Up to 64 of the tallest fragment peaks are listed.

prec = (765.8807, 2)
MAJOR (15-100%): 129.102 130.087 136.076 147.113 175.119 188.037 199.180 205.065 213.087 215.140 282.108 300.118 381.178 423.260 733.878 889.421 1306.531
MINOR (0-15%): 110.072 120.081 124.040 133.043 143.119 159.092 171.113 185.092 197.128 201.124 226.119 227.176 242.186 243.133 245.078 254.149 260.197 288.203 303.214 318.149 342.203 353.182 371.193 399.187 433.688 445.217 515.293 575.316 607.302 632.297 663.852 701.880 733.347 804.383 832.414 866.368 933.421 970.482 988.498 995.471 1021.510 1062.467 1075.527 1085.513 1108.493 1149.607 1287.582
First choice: GM(+15.99)LKDSAM(+15.99)LEYLK
Estimated probability: 99%
Intensity explained: 37% | Species: Mus musculus | Measured neutral mass: 1529.747 Da | Order not fixed by the main ion series: G1-M2, S6-M8, L9-E10
Peak labels: [(147.11, "y1"), (260.20, "y2"), (423.26, "y3"), (970.48, "y8"), (1085.51, "y9"), (607.30, "y10++"), (663.85, "y11++"), (205.07, "b2"), (318.15, "b3"), (866.37, "b8"), (433.69, "b8++"), (1108.49, "b10"), (129.10, "y1-H2O"), (130.09, "y1-NH3"), (242.19, "y2-H2O"), (1149.61, "y10-CH4SO"), (254.15, "b3-CH4SO"), (733.88, "p-CH4SO++"), (136.08, "imm(Y)")]

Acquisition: organism=Mus musculus. The sample: strain: GAN-KP gastric cancer cells; material: extracellular vesicles from conditioned medium. Protein digestion was performed with trypsin. Which instrument? Q Exactive.